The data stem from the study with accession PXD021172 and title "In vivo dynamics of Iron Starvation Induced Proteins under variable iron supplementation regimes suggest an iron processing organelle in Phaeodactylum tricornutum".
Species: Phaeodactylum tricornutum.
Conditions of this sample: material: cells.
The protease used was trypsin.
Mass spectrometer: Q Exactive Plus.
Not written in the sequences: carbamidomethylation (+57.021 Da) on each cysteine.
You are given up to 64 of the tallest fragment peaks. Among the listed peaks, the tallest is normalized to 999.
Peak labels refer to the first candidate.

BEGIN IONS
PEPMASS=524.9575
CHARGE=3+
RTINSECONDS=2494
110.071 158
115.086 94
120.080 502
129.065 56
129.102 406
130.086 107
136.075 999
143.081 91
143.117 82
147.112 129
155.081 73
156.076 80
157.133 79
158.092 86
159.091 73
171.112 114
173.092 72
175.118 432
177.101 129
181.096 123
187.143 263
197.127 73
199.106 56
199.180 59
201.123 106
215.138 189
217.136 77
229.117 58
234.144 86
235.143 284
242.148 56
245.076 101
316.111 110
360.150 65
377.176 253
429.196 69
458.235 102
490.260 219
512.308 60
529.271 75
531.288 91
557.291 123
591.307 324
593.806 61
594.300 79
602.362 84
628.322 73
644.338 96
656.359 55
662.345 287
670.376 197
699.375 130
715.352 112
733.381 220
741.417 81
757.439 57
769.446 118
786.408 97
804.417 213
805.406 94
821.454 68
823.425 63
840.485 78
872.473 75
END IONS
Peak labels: 158.092 -> y1-NH3+, 175.118 -> y1+, 242.148 -> internal VAA, 316.111 -> internal DEA, 360.150 -> y3-NH3+, 377.176 -> y3+, 429.196 -> internal DEAL, 490.260 -> y4+, 557.291 -> b5+, 591.307 -> y5+, 644.338 -> y6-H2O+, 662.345 -> y6+, 670.376 -> b6+, 733.381 -> y7+, 769.446 -> b7+, 786.408 -> y8-H2O+, 804.417 -> y8+, 840.485 -> b8+
Best hit: IKDEALVAAATLSDR
How sure: very high
Runners-up: -
Formula: C67H117N19O24
Matched intensity: 33%
Backbone bonds with an ion: 9 of 14
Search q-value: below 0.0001
Protein match: Uncharacterized protein (PHATRDRAFT_26173, B7FUC8)
Organism: Phaeodactylum tricornutum
Measured neutral mass: 1571.851 Da